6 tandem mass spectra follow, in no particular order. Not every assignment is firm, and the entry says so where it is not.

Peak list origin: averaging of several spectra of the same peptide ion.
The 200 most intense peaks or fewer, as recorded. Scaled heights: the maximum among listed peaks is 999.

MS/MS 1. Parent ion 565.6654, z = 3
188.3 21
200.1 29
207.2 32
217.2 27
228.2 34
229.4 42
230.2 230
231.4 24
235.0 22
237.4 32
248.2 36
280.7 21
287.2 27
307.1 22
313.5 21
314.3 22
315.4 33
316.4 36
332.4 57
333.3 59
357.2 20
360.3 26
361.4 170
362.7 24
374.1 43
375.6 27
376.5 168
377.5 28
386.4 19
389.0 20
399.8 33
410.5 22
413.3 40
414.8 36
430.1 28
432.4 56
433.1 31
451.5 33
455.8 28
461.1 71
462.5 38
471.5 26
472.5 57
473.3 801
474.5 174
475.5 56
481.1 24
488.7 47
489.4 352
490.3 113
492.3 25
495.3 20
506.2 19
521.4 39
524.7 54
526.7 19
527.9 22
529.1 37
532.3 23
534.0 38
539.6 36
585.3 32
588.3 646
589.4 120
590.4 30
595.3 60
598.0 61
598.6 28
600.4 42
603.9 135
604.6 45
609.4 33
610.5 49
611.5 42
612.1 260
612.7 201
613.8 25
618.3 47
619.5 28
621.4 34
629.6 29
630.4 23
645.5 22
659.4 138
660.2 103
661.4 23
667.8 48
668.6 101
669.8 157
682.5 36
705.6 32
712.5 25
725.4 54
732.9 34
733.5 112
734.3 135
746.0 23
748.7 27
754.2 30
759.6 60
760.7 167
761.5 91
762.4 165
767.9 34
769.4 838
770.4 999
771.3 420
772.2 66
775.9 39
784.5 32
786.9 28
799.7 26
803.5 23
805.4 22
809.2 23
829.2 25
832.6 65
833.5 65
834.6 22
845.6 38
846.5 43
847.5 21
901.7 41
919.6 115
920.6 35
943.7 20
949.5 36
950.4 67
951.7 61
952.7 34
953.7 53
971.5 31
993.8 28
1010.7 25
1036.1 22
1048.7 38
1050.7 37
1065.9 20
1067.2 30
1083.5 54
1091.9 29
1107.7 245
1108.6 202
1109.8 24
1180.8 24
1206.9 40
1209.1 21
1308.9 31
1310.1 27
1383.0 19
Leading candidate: (+229.16)-MQVPFSFRPK(+229.16)
Est. probability: 99%
Labelled peaks:
361.4 b1
376.5 y1
377.5 y1+i
473.3 y2
474.5 y2+i
489.4 b2
490.3 b2+i
588.3 b3
589.4 b3+i
603.9 y8(2+)
612.1 b8(2+)
629.6 y3
659.4 y9-H2O(2+) or y9-NH3(2+)
832.6 b5
919.6 b6
920.6 b6+i
1010.7 y6
1107.7 y7
1108.6 y7+i
1206.9 y8

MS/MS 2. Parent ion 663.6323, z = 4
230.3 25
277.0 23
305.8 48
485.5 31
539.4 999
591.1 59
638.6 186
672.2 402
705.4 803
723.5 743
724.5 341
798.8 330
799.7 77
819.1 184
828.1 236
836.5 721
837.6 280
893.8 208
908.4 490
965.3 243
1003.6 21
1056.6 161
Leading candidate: (+229.16)-LGIPIIYGIDAVHGHNNVYK(+229.16)
Est. probability: 90%
Labelled peaks:
305.8 b4(2+)
485.5 a3
539.4 y2
638.6 y3
672.2 b17(3+)
705.4 b18(3+) or b5-H2O
723.5 b5
724.5 b5+i
798.8 y12(2+)
836.5 b6
837.6 b6+i
893.8 b15(2+)
908.4 y14(2+)
965.3 y15(2+)
1003.6 y6
1056.6 b8

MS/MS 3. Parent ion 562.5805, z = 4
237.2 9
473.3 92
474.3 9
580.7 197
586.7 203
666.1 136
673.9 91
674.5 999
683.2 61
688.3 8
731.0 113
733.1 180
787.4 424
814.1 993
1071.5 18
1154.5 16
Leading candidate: (+229.16)-DVTELIGNTPLVYLNK(+229.16)
Est. probability: 60%
Labelled peaks:
473.3 y2-NH3
474.3 y2-NH3+i
586.7 b9(2+)
674.5 y10(2+)
731.0 y11(2+)
787.4 b5 or y12(2+)
814.1 b13-H2O(2+)
1071.5 b8

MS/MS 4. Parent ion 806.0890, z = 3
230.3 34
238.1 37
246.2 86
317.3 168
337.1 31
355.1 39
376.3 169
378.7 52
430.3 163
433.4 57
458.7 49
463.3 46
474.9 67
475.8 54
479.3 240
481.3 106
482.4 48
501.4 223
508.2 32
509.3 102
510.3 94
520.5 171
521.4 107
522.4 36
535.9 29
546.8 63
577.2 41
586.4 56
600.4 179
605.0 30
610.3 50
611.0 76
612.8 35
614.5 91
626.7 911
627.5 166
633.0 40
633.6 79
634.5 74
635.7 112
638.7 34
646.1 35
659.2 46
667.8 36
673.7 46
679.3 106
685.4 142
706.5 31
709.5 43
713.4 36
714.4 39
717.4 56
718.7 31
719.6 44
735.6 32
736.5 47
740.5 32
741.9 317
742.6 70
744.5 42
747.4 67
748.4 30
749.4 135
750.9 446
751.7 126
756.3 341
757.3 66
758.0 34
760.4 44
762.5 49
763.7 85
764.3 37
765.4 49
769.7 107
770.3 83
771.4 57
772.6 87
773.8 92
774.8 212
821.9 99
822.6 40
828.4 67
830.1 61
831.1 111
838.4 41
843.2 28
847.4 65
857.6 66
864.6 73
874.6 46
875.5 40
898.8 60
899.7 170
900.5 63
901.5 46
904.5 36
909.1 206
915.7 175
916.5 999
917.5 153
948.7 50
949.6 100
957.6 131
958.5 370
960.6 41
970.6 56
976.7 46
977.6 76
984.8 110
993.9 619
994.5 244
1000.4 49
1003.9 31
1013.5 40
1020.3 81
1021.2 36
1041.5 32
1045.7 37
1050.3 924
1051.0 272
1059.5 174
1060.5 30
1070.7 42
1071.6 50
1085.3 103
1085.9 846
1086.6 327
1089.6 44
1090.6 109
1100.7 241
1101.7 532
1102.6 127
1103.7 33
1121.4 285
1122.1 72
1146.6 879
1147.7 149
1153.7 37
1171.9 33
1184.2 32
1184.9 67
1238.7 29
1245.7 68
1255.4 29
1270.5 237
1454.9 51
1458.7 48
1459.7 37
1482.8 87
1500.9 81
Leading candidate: (+229.16)-AALEAAC(+57.02)PGTVSC(+57.02)ADIVALAAR
Est. probability: 99%
Labelled peaks:
246.2 y2
317.3 y3
430.3 y4
501.4 y5
600.4 y6
614.5 b4 or y12-H2O(2+)
626.7 b11-H2O(2+)
679.3 b12(2+)
685.4 b5
713.4 y7
741.9 y15-H2O(2+)
750.9 y15(2+)
756.3 b6
757.3 b6+i
821.9 y16-H2O(2+)
828.4 y8
831.1 y16(2+)
899.7 y9
900.5 y9+i
909.1 b16(2+)
916.5 b7
917.5 b7+i
949.6 b17-H2O(2+)
957.6 y19-H2O(2+)
958.5 b17(2+)
993.9 b18(2+)
1013.5 b8
1050.3 b19(2+)
1059.5 y10
1060.5 y10+i
1085.9 b20(2+)
1121.4 b21(2+)
1146.6 y11
1147.7 y11+i
1245.7 y12
1270.5 b11
1500.9 y15

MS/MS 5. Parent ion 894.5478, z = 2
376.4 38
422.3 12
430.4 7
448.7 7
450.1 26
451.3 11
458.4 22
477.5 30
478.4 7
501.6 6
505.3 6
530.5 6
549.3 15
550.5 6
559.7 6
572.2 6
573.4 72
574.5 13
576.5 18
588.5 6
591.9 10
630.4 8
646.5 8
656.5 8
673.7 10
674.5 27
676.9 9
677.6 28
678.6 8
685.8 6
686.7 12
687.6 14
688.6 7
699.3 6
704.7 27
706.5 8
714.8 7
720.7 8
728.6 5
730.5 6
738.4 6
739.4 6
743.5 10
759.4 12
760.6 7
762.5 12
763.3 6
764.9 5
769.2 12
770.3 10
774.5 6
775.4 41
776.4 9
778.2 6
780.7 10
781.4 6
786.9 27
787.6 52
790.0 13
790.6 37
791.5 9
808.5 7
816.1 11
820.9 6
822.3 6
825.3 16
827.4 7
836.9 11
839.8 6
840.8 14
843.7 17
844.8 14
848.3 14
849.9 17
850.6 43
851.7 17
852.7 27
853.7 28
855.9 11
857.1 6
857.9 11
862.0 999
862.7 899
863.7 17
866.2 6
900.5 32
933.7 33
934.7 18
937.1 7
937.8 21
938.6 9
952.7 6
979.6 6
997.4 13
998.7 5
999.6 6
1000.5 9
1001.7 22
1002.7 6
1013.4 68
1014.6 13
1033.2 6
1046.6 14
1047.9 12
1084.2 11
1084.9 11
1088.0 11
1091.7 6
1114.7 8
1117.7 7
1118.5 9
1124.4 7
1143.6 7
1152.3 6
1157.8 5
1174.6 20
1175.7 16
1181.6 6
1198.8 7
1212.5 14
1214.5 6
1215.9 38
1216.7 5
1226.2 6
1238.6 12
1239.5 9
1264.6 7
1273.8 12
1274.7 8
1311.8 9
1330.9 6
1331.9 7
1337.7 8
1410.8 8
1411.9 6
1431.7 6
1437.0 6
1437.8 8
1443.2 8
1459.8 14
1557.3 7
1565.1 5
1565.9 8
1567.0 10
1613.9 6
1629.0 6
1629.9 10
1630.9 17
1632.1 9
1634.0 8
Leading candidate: (+229.16)-VEDTLLLAQVTK(+229.16)
Est. probability: 90%
Labelled peaks:
376.4 y1
458.4 b2
477.5 y2
478.4 y2+i
573.4 b3
574.5 b3+i
674.5 b4
704.7 y4
775.4 y5
776.4 y5+i
787.6 b5
900.5 b6
1001.7 y7
1002.7 y7+i
1215.9 y9

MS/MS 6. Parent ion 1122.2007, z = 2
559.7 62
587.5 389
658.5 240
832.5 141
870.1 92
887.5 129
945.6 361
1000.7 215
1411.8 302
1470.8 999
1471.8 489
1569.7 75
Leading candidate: (+229.16)-K(+229.16)ADLILGEIQSQIK(+229.16)
Est. probability: 90%
Labelled peaks:
559.7 a1
587.5 b1
658.5 b2
832.5 y5
945.6 y6
1411.8 b9
1470.8 y11
1471.8 y11+i

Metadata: Species sampled: Zea mays. Precursor fragmentation: CID. Fragments were measured at unit resolution, so match them within 0.5 m/z.